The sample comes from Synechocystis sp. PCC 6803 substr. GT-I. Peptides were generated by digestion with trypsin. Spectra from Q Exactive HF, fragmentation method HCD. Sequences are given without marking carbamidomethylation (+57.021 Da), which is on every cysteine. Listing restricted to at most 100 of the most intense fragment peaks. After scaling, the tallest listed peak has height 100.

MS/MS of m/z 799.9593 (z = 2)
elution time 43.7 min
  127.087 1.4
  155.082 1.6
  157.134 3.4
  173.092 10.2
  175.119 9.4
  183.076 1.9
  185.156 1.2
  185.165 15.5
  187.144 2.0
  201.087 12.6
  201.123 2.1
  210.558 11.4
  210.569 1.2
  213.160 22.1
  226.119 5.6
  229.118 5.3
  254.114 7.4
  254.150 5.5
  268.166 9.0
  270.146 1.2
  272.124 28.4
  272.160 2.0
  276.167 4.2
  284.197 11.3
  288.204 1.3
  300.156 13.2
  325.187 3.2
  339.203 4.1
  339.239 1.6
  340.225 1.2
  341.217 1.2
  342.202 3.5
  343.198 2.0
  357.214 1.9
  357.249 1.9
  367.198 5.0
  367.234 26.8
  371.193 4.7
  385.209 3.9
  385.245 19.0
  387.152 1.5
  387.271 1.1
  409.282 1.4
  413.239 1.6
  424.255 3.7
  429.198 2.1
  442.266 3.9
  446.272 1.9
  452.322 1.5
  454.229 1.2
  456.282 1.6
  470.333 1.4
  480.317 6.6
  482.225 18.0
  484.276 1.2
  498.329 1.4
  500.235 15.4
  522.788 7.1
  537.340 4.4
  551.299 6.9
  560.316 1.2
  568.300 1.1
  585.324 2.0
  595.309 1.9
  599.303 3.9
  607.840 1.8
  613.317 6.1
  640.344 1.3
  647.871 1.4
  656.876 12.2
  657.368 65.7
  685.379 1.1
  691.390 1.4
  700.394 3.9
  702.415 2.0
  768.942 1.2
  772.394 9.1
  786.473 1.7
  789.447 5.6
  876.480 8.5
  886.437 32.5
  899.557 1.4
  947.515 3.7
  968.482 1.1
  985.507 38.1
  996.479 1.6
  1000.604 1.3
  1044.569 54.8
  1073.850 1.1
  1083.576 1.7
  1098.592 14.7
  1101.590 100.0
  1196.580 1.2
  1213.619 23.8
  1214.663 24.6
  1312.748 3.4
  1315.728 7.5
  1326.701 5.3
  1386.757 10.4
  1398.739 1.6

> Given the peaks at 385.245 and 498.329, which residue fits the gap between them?
The distance between the peaks is 113.084, which fits the residue mass of leucine or isoleucine (L/I), 113.084.

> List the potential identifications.
IVATIGPASSSVEVIR
Probability correct: 0.99

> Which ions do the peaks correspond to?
{"internal GP-CO": 127.087, "internal GP": 155.082, "internal AT": 173.092, "y1": 175.119, "a2": 185.165, "internal VE-CO": 201.123, "b2": 213.160, "internal GPA": 226.119, "internal VE": 229.118, "internal VAT-H2O": 254.150, "internal IGP": 268.166, "internal VAT": 272.160, "b3": 284.197, "y2": 288.204, "internal IGPA": 339.203, "internal EVI": 342.202, "internal ATIG": 343.198, "a4": 357.249, "b4-H2O": 367.234, "b4": 385.245, "y3": 387.271, "a5": 470.333, "b5-H2O": 480.317, "b5": 498.329, "y10^2": 522.788, "b6-H2O": 537.340, "y11^2": 551.299, "y12^2": 607.840, "y6": 702.415, "y7": 789.447, "y8": 876.480, "y9": 947.515, "y10": 1044.569, "y11-H2O": 1083.576, "y11": 1101.590, "y13": 1315.728, "y14": 1386.757}
Probable second peptide in the scan: EAALDIVNDPNGITR (2+, m/z 799.41): b2 201.087, b3 272.124, y2 276.167, b4 385.209, y4 446.272, b5 500.235, y5 560.316, b6 613.317, y6 657.368, y7 772.394, y8 886.437, y9 985.507, y10 1098.592, y11 1213.619, y12 1326.701